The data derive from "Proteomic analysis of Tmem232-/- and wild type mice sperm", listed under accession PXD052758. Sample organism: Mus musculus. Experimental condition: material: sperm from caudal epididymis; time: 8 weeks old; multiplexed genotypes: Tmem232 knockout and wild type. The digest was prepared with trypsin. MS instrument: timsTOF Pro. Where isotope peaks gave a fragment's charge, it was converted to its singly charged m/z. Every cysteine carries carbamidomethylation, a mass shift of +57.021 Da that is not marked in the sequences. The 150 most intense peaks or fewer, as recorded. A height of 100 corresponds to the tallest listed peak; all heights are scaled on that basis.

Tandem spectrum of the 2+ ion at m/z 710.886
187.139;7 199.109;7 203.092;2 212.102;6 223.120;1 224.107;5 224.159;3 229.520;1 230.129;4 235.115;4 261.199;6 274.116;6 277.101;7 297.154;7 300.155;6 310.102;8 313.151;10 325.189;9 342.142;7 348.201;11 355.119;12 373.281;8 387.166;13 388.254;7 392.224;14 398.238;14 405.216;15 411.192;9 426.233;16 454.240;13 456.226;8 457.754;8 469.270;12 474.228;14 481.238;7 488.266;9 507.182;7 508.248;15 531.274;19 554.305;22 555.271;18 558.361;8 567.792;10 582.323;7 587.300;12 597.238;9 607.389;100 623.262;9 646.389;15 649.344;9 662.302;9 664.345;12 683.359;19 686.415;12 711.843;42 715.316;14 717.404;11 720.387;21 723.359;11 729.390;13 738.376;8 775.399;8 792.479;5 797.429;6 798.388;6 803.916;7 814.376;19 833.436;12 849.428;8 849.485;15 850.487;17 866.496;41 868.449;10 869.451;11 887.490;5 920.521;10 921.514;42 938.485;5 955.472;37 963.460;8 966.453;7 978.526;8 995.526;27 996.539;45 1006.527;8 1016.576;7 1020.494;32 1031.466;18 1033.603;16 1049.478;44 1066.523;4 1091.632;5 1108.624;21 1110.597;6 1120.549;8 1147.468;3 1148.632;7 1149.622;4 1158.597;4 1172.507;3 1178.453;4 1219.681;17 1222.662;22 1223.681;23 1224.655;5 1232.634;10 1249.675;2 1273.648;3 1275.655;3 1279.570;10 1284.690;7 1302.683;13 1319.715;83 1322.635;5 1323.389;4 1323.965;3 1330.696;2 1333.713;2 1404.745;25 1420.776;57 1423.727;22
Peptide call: TPNIECVPHLIK (near certain)
Chemical formula: C63H105N17O18S | Calculated mass: 1419.7544 Da | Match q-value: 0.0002 | Organism: Mus musculus | Neutral mass: 1419.757 Da | Stretches of unproven order: P8-H9, L10-K12
Fragment assignments: b2 199.109, b3 313.151, int. PNI 325.189, int. PHL 348.201, y3 373.281, a4 398.238, b4 426.233, b5 555.271, y5 607.389, b6 715.316, b7 814.376, y7 866.496, y8-NH3 978.526, y8 995.526, b9-NH3 1031.466, y9 1108.624, y10 1222.662, y11-NH3 1302.683, y11 1319.715